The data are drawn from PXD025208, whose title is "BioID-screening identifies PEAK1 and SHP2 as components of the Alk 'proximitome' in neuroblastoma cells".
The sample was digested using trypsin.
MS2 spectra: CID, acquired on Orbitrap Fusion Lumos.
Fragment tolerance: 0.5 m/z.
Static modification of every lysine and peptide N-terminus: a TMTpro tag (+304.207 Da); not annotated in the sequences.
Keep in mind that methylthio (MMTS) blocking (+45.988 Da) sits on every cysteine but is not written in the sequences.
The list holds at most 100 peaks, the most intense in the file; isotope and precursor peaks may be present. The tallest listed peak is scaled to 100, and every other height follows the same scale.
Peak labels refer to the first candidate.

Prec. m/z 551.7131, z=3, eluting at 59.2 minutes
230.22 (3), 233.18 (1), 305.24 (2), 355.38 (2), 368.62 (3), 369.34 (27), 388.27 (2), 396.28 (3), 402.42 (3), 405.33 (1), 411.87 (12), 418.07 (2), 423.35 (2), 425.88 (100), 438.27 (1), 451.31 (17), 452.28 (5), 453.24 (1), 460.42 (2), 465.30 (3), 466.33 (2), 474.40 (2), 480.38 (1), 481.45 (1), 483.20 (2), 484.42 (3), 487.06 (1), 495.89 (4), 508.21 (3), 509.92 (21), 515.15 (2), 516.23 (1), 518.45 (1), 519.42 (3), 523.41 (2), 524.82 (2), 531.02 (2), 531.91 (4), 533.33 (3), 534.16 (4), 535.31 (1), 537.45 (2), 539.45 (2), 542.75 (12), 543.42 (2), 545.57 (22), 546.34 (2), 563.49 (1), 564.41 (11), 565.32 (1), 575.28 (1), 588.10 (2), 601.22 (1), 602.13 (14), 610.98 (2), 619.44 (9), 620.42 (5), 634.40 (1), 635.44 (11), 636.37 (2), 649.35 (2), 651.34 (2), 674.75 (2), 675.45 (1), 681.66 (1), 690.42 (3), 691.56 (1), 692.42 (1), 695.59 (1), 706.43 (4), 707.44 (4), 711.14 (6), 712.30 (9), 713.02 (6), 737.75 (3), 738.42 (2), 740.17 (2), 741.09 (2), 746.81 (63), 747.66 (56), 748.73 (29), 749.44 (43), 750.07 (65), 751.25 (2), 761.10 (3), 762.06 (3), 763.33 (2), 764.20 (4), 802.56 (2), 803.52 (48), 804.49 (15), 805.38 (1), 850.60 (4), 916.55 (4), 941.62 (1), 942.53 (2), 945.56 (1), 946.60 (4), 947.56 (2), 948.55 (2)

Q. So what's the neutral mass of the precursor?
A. 1652.117 Da, calculated as (m/z − 1.00728) × 3.

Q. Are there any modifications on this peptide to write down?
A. No, none.

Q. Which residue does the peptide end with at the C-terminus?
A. K (lysine).

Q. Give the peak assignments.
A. y1 +K at 451.31 | y2 +L at 564.41 | y3 +A at 635.44 | y4 +A at 706.43 | y5 +P at 803.52 | y5²⁺ at 402.42 | y6 +I at 916.55 | b1²⁺ +K at 369.34 | b2 +I at 850.60 | b2²⁺ at 425.88 | b4²⁺ +PA at 509.92 | b5²⁺ +A at 545.57 | b6²⁺ +L at 602.13 | y1 M+1 at 452.28 | y2 M+1 at 565.32 | y3 M+1 at 636.37 | y5 M+1 at 804.49

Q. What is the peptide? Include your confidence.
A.
#1 KIPAALK | almost certain, 99%

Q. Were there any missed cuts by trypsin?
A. Count: 1. Location: after K1.